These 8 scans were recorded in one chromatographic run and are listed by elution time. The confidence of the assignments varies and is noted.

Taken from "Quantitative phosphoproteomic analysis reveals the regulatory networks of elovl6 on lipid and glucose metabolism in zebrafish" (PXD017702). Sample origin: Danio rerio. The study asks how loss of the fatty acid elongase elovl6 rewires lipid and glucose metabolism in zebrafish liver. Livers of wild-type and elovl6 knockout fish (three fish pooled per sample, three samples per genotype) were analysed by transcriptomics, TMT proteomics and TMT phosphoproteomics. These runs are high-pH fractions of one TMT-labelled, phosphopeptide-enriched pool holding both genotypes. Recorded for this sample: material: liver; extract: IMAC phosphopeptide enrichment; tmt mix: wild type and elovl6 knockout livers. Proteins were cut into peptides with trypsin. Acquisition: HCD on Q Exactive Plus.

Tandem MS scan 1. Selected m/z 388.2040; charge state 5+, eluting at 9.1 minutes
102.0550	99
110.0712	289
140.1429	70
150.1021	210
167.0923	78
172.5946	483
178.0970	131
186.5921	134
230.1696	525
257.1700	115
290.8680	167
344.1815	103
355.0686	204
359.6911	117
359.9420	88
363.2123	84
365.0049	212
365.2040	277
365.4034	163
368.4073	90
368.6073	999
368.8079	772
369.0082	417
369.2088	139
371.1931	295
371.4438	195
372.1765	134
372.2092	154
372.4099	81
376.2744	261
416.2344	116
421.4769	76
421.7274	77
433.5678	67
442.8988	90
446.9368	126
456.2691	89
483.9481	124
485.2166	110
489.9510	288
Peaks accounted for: no ion series assigned
Putative peptide: not identified

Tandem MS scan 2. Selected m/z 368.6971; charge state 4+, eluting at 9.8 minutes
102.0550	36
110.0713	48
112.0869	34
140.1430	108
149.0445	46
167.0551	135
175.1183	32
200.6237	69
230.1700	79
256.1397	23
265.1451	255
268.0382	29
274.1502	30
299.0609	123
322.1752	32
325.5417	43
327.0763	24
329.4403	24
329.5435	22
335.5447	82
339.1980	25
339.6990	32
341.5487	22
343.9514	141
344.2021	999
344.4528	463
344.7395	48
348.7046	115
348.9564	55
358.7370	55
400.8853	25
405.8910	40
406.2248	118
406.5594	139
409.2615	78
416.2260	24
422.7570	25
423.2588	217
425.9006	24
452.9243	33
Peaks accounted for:
precursor-H3PO4++++	344.20
precursor-H3PO4++++ isotope	344.45
y4-H3PO4++	265.15
b3++	423.26
cleaved tag	230.17
y3-H3PO4++	200.62
b2++	358.74
imm. E	102.06
imm. R-NH3	112.09
y1+	175.12
Putative peptide: [+229.1629]-EK[+229.1629]EERS[+79.9663]R
Conf.: 0.30

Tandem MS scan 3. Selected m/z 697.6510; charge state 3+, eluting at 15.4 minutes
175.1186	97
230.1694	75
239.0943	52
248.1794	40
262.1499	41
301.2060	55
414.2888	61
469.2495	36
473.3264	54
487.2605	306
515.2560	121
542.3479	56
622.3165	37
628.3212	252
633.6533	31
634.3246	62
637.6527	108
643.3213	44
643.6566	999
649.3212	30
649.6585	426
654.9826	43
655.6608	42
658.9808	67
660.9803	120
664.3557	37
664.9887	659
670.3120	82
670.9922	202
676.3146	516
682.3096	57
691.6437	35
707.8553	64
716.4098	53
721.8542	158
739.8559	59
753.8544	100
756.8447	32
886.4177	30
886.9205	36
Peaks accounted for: no ion series assigned
Putative peptide: none found

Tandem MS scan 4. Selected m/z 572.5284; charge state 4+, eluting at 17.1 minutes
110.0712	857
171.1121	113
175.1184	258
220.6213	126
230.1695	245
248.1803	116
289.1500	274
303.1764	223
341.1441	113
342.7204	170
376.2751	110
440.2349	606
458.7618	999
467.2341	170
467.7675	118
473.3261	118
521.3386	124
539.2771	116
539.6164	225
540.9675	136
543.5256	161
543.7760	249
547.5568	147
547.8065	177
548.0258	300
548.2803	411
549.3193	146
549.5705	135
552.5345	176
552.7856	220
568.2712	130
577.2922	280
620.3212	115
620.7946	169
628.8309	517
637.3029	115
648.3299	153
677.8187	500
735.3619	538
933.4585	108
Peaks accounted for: no ion series assigned
Putative peptide: not identified

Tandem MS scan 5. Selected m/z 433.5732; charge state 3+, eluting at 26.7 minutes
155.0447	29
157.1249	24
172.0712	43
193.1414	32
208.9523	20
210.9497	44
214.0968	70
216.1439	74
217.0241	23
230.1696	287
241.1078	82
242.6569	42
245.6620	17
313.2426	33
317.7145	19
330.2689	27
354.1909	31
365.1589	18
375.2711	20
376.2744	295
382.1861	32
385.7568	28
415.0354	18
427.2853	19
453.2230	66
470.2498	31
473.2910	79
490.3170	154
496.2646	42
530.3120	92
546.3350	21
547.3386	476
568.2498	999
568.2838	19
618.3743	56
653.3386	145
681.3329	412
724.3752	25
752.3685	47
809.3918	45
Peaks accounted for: no ion series assigned
Putative peptide: unassigned

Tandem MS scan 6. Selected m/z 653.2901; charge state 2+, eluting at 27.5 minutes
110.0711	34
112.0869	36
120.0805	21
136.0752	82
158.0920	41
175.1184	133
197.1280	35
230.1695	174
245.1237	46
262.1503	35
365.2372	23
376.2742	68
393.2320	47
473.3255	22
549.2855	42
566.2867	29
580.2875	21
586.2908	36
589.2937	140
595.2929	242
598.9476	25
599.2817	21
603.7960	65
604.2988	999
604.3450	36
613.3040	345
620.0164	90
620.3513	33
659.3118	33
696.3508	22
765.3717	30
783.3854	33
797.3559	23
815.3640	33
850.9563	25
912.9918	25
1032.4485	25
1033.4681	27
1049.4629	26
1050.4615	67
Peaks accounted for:
precursor-H3PO4++	604.30
cleaved tag	230.17
y1+	175.12
imm. Y	136.08
b1+	393.23
y2-NH3+	245.12
b3-H3PO4+	549.29
y1-NH3+	158.09
imm. R-NH3	112.09
y2+	262.15
b5-H3PO4+	783.39
y7-H3PO4+	815.36
y5+	659.31
b7-H3PO4+	1033.47
a1+	365.24
b4-H3PO4+	696.35
imm. F	120.08
Putative peptide: [+229.1629]-YSS[+79.9663]FSYSR
Conf.: 0.65
Not ruled out: [+229.1629]-YS[+79.9663]SFSYSR - 0.30
Organism: Danio rerio

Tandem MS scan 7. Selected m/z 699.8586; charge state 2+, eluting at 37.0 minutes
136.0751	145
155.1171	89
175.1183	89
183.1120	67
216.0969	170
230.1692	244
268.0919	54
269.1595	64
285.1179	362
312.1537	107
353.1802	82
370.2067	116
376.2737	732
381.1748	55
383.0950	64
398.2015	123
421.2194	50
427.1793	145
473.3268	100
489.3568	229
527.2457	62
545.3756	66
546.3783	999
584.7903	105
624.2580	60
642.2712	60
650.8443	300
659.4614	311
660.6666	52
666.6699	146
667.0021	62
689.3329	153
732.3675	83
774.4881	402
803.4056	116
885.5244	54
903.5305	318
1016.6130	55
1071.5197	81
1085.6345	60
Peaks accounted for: no ion series assigned
Putative peptide: no peptide assigned

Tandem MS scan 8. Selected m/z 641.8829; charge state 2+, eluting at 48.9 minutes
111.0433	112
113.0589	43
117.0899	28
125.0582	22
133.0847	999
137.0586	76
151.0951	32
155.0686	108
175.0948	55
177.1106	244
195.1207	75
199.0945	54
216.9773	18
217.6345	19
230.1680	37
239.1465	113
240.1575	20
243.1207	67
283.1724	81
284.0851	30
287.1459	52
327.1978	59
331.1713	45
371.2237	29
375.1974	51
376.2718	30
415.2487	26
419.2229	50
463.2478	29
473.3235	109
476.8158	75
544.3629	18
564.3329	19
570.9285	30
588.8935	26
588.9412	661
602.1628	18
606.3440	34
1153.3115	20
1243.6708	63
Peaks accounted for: no ion series assigned
Putative peptide: unidentified